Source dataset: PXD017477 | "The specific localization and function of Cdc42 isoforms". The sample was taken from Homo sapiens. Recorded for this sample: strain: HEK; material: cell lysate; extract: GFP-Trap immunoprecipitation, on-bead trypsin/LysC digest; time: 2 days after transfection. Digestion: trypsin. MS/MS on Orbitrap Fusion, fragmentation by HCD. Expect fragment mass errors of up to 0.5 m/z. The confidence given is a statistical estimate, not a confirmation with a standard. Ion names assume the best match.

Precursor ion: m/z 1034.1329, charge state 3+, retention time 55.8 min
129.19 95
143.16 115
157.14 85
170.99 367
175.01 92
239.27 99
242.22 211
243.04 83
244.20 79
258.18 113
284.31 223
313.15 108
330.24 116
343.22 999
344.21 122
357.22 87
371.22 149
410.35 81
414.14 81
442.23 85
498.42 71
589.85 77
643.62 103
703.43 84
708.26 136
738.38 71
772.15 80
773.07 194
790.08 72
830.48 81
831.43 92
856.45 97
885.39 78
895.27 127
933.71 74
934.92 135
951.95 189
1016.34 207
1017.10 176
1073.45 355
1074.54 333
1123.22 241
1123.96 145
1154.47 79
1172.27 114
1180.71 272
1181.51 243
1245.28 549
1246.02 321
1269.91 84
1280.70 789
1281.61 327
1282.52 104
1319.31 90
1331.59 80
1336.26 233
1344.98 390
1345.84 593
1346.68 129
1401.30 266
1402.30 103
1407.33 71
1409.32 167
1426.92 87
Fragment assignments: y(1) (175.01), y(3) (343.22), y(5)^2 (258.18), y(14)^2 (708.26), y(15)^2 (773.07), y(17)^2 (895.27), y(19)^2 (1016.34), y(20)^2 (1073.45), y(21)^2 (1123.22), y(22)^2 (1180.71), y(23)^2 (1245.28), y(24)^2 (1280.70), y(25)^2 (1344.98), y(26)^2 (1409.32), b(2) (170.99), b(3) (284.31), b(8) (856.45), y(1)-H2O (157.14), y(5)-NH3 (498.42), y(25)-H2O^2 (1336.26), a(2) (143.16), y(16)^2 or y(23)^3 (830.48)
Candidate: VAIQEAEDVDELEDEEEGAETRGAGDPAR (very high, 99%)
Precursor mass error: +0.5 ppm; Backbone bonds with an ion: 15 of 28; Source protein: La-related protein 6 (LARP6, Q9BRS8); Protein positions: 20-48; Taxon: Homo sapiens